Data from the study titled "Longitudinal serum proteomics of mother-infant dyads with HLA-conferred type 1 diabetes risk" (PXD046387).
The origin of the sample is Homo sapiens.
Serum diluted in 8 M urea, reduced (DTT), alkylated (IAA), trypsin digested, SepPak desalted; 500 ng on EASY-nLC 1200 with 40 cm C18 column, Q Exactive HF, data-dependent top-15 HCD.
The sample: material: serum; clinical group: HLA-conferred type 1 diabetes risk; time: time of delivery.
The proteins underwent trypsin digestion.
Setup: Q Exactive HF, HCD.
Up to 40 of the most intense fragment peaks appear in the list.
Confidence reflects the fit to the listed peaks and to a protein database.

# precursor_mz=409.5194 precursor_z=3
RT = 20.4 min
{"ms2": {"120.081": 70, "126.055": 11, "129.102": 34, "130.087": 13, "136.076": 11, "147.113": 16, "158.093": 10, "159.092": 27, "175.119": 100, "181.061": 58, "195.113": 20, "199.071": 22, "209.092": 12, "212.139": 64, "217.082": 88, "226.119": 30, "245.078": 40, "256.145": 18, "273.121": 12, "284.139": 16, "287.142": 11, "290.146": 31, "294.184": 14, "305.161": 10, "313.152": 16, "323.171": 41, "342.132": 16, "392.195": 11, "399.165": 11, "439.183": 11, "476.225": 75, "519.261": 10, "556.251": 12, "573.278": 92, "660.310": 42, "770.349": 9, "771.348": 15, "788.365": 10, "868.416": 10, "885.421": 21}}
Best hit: DEPPQSPWDR, almost certain
Mods: none | Theoretical neutral mass: 1225.5364 Da | Precursor mass error: +0.0 ppm | Intensity explained: 66% | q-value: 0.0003 | Precursor neutral mass: 1225.536 Da | Peptide ends: one end was not made by the enzyme
Annotation:
175.12,y1
290.15,y2
476.23,y3
573.28,y4
287.14,y4²⁺
660.31,y5
788.37,y6
885.42,y7
245.08,b2
342.13,b3
439.18,b4
158.09,y1-NH3
273.12,y2-NH3
771.35,y6-NH3
217.08,a2
195.11,int PP
226.12,int PQ
256.15,int PW-CO
284.14,int PW
313.15,int PQS
323.17,int PPQ
399.17,int PWD
159.09,Imm-W